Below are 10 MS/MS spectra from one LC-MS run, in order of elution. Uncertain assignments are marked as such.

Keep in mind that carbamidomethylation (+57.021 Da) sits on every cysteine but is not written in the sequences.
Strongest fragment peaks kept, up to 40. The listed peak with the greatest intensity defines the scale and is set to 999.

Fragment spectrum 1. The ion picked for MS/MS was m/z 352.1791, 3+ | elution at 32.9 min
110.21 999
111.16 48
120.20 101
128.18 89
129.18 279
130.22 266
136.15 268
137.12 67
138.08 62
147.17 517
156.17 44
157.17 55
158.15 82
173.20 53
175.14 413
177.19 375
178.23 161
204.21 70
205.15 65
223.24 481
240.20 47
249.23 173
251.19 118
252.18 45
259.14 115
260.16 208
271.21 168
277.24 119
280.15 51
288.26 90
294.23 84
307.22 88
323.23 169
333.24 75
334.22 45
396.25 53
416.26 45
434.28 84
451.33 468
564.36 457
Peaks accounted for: nothing assigned
Putative IDs: no reliable match

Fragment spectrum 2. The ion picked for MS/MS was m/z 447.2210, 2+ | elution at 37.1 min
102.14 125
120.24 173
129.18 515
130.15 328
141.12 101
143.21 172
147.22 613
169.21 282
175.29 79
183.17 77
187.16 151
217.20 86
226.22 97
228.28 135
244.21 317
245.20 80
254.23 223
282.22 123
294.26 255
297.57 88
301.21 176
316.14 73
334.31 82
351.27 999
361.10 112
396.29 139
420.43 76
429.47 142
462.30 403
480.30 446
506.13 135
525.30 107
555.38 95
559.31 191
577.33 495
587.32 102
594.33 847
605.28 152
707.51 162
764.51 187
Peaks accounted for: 147.22 y1 | 294.26 y2 | 351.27 y3 | 480.30 y4 | 594.33 y5 | 707.51 y6 | 764.51 y7 | 187.16 b2 | 129.18 y1-H2O | 334.31 y3-NH3 | 577.33 y5-NH3 | 169.21 b2-H2O | 282.22 b3-H2O | 396.29 b4-H2O | 525.30 b5-H2O | 102.14 a1 | 120.24 imm. F
Putative IDs:
* EGLNEGFK - 0.99
PTMs: none
Monoisotopic mass: 892.4290 Da
Error: -1.8 ppm
Explained intensity: 62%
Bonds covered: 7 of 7
Order not shown by the fragments: none

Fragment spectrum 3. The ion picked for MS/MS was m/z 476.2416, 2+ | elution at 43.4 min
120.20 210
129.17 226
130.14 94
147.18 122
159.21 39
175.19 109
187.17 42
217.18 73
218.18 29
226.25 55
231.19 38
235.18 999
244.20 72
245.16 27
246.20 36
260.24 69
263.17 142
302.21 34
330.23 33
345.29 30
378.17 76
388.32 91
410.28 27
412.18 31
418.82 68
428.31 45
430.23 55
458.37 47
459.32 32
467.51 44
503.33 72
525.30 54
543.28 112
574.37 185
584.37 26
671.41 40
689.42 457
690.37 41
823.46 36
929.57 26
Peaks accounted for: 147.18 y1 | 260.24 y2 | 388.32 y3 | 503.33 y4 | 574.37 y5 | 689.42 y6 | 345.29 y6++ | 418.82 y7++ | 263.17 b2 | 378.17 b3 | 129.17 y1-H2O | 671.41 y6-H2O | 235.18 a2 | 120.20 imm. F | 690.37 y6 isotope
Putative IDs:
* DFDADKLK - 0.99
PTMs: none
Monoisotopic mass: 950.4709 Da
Error: -2.4 ppm
Explained intensity: 70%
Bonds covered: 7 of 7
Order not shown by the fragments: none

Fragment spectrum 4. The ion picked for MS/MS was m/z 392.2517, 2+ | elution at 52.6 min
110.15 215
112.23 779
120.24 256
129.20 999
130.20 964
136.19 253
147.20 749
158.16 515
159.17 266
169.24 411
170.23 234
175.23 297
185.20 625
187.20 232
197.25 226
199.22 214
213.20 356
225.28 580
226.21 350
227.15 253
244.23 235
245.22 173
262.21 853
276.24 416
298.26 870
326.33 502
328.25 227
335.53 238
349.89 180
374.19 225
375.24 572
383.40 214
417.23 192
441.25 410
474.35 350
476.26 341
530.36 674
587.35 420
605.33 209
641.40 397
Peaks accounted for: nothing assigned
Putative IDs: no peptide assigned

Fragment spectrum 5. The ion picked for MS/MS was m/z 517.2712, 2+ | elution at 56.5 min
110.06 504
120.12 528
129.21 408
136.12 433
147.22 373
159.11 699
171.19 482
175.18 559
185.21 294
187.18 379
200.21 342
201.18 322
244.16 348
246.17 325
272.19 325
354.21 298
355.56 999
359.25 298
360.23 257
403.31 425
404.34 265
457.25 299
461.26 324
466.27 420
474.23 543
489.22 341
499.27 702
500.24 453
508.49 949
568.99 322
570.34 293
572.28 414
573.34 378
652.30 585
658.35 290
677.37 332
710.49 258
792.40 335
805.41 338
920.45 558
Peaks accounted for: nothing assigned
Putative IDs: unidentified

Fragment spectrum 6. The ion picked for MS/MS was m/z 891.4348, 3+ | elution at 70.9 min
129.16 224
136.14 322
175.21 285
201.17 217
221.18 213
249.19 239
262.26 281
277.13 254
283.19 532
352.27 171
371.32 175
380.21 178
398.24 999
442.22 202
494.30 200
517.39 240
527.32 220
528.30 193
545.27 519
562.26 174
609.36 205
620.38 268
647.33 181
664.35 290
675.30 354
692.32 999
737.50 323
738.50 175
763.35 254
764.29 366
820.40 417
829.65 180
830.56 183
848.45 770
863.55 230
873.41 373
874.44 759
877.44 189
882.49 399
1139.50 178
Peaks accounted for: 175.21 y1 | 262.26 y4++ | 609.36 y11++ | 692.32 y19+++ | 129.16 b2 | 442.22 b9++ | 829.65 b16++ | 873.41 b17++ | 1139.50 b22++ | 352.27 b4-H2O | 820.40 b16-H2O++ | 136.14 imm. Y
Putative IDs:
* AGLQTQNLGEQTLTDSSGGKYQGYR - 0.40

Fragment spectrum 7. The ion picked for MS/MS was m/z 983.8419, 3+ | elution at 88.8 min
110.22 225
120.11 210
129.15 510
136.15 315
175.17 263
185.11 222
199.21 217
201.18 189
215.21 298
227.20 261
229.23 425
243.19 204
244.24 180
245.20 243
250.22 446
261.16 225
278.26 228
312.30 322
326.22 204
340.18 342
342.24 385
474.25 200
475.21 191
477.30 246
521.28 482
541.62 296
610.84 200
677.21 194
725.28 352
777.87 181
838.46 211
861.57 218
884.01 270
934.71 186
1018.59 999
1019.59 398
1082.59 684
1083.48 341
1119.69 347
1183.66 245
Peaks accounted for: 175.17 y1 | 725.28 y6 | 838.46 y7 | 1082.59 y9 | 1183.66 y10 | 278.26 b2 | 521.28 b4 | 884.01 b15++ | 934.71 b16++ | 250.22 a2 | 261.16 b2-NH3 or b4++ | 110.22 imm. H | 120.11 imm. F | 136.15 imm. Y | 1083.48 y9 isotope
Putative IDs:
* NYKDPNHKPELVFALTPFLAM[Oxidation]NAFR - 0.90
PTMs: oxidation on M21
Monoisotopic mass: 2948.5007 Da
Error: +1.1 ppm
Explained intensity: 39%
Bonds covered: 7 of 24
Order not shown by the fragments: N1-Y2, K3-D4, P5-L15, P17-F18, A20-F24

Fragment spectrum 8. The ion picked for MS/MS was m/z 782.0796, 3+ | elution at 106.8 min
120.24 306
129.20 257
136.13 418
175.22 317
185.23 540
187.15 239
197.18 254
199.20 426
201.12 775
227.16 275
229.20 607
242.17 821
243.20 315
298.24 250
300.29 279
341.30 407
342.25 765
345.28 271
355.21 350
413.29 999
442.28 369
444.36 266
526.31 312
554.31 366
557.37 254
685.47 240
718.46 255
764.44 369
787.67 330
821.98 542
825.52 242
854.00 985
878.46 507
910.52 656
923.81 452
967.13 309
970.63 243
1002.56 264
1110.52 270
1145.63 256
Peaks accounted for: nothing assigned
Putative IDs: unassigned

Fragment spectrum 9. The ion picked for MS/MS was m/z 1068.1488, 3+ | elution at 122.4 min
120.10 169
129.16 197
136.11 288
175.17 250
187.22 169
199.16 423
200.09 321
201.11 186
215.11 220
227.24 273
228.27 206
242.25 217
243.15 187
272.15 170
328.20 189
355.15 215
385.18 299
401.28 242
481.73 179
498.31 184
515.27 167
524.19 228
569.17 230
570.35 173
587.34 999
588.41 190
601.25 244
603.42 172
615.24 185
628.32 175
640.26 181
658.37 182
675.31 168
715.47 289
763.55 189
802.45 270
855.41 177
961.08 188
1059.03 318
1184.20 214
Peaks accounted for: nothing assigned
Putative IDs: no confident match

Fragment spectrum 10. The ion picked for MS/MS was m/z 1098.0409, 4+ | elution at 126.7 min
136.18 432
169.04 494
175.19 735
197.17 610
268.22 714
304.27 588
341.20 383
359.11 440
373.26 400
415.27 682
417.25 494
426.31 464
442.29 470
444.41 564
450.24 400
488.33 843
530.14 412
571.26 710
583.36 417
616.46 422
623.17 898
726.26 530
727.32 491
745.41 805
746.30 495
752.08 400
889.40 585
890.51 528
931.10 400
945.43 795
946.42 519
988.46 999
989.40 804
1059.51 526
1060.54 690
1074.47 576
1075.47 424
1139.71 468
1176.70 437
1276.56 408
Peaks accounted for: nothing assigned
Putative IDs: not identified

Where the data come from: Recorded for this sample: organism: Salmonella enterica serovar Typhimurium; material: cells; medium: M9CA medium with glucose. The protease used was trypsin. The instrument used was Orbitrap Fusion Lumos. The fragment scans are low resolution (about ±0.5 m/z).